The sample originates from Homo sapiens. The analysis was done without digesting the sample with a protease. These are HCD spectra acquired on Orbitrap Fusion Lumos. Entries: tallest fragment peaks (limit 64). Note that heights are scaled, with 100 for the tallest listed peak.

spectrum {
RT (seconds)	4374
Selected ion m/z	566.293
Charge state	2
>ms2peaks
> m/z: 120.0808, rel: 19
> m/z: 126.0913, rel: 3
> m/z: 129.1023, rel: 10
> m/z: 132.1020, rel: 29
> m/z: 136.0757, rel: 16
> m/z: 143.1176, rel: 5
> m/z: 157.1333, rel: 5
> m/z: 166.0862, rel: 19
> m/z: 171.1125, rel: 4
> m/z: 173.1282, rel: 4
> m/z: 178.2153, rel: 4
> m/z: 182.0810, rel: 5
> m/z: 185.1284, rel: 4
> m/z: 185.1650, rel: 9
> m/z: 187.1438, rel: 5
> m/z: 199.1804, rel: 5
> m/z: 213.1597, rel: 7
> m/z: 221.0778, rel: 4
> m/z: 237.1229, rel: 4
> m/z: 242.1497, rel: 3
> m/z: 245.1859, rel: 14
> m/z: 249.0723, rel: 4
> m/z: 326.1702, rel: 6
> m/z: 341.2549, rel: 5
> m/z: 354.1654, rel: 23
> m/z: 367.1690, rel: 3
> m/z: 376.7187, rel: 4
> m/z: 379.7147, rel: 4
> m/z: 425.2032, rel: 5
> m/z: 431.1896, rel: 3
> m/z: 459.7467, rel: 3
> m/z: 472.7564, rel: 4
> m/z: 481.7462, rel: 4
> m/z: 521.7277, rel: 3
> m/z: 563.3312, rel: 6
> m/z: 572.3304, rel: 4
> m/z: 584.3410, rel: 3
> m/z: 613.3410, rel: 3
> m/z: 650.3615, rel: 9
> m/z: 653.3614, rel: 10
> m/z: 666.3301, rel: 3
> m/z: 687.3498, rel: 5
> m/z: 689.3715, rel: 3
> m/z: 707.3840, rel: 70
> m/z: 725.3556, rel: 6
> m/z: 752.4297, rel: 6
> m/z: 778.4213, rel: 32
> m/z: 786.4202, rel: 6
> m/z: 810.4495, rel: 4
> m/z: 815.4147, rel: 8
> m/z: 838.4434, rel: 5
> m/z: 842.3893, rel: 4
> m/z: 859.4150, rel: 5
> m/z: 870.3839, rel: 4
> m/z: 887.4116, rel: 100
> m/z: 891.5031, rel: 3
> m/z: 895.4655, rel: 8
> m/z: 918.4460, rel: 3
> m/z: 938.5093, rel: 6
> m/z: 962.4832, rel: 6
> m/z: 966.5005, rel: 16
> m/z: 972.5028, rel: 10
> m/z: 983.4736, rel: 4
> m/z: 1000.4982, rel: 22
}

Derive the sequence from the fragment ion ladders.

Precursor (2+) at m/z 566.293: neutral mass 1130.571 Da.

y ions read from the C-terminal end; the starting point is water plus a proton (19.018):
y1 166.0862: +147.0684 = F
y2 237.1229: +71.0367 = A
y ion 563.3312: +326.2083 = unidentified residues
y ion 650.3615: +87.0303 = S
y ion 707.3840: +57.0225 = G
y ion 778.4213: +71.0373 = A
y ion 891.5031: +113.0818 = L/I
Intact peptide (MH+) less the final y ion: 240.08 = a gap (could be C + H, in either order)

b ions, from the N-terminus, starting at a proton (1.007):
b ion 354.1654: +353.1581 = unidentified residues
b ion 425.2032: +71.0378 = A
b ion 725.3556: +300.1524 = unidentified residues
b ion 838.4434: +113.0878 = L/I
b ion 895.4655: +57.0221 = G
b ion 966.5005: +71.0350 = A
Remainder from the last b ion to MH+ minus water: 147.07 = F

Across the two ladders, b 725.3556 to the complement of y 563.3312: 156.10 = R

Result: [240.08 Da]LAGSRLGAF, incomplete where a mass is shown. Any L could be I.

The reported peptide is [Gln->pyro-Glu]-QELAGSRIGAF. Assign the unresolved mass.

[Gln->pyro-Glu]-QE accounts for the 240.08 gap (calc. 240.075).
Its calculated mass is 1130.572 Da, and the precursor gives 1130.571.

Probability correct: 0.99
Assigned peaks:
ion	m/z
y7	707.3840
y8	778.4213
b3	354.1654
y1	166.0862
immonium F	120.0808
b10	966.5005
y6	650.3615
b9	895.4655
b7	725.3556
a10	938.5093
y5	563.3312
a3	326.1702
b4	425.2032
b8	838.4434
y2	237.1229
a8	810.4495
y9	891.5031
y7-H2O	689.3715
LAG internal	242.1497